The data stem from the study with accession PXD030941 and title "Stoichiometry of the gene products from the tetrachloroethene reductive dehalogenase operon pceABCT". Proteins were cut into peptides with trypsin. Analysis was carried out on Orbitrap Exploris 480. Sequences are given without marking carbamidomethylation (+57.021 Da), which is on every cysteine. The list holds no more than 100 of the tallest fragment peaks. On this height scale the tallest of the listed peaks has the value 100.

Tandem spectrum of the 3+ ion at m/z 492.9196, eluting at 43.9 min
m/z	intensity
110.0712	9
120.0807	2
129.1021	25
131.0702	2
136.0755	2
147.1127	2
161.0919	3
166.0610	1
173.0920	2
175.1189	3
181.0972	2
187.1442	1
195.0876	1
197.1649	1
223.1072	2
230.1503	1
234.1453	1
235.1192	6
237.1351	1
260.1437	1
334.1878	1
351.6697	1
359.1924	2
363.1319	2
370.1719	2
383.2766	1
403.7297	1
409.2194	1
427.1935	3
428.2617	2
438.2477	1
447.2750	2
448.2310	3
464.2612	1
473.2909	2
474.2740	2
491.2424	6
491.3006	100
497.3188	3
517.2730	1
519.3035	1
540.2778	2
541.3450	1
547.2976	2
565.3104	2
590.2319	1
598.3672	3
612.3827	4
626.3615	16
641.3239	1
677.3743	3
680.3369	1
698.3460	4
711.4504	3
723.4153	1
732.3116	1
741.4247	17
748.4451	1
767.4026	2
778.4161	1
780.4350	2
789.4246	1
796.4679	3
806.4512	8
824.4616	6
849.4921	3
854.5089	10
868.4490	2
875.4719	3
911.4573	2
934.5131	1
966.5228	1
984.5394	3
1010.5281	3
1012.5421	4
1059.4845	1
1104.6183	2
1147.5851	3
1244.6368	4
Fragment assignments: 147.1127 y1 +K | 234.1453 y2 +S | 590.2319 b5 | 1059.4845 b9 | 129.1021 y1-H2O | 173.0920 a2 | 110.0712 imm H
Peptide: AEDHHLVEQALSK, 0.70; else other, 0.30